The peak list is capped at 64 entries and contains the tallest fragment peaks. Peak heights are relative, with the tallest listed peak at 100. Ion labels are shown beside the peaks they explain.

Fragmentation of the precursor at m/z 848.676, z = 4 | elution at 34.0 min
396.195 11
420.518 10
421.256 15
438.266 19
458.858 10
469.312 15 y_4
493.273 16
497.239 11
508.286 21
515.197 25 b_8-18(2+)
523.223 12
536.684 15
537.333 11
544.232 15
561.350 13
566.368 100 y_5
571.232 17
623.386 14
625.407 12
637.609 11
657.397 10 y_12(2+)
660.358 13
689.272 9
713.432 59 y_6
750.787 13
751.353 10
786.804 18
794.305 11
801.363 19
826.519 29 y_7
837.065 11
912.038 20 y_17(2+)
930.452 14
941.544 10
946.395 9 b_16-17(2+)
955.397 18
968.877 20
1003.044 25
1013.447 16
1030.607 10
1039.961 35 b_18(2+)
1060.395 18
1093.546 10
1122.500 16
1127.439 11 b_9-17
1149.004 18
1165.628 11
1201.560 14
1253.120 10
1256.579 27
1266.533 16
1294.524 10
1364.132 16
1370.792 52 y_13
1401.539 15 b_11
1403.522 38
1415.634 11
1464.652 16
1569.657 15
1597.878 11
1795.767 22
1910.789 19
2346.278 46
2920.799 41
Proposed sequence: SC[Carbamidomethyl]DKTH[Carbamidomethyl]TC[Carbamidomethyl]PPC[Carbamidomethyl]PAPELLGGPSVFLFPPKPK
Confidence: long shot, 15%
Not ruled out: SC[Carbamidomethyl]DK[Carbamidomethyl]THTC[Carbamidomethyl]PPC[Carbamidomethyl]PAPELLGGPSVFLFPPKPK, long shot, 10%; SC[Carbamidomethyl]D[Carbamidomethyl]KTHTC[Carbamidomethyl]PPC[Carbamidomethyl]PAPELLGGPSVFLFPPKPK, long shot, 5%
Observed mass: 3390.675 Da

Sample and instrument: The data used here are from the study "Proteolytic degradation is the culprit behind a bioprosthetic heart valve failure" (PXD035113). The sample was obtained from Homo sapiens. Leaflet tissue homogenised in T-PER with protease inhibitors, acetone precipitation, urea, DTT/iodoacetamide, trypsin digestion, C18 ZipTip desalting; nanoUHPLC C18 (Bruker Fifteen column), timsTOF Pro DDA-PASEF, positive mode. For digestion, trypsin was used.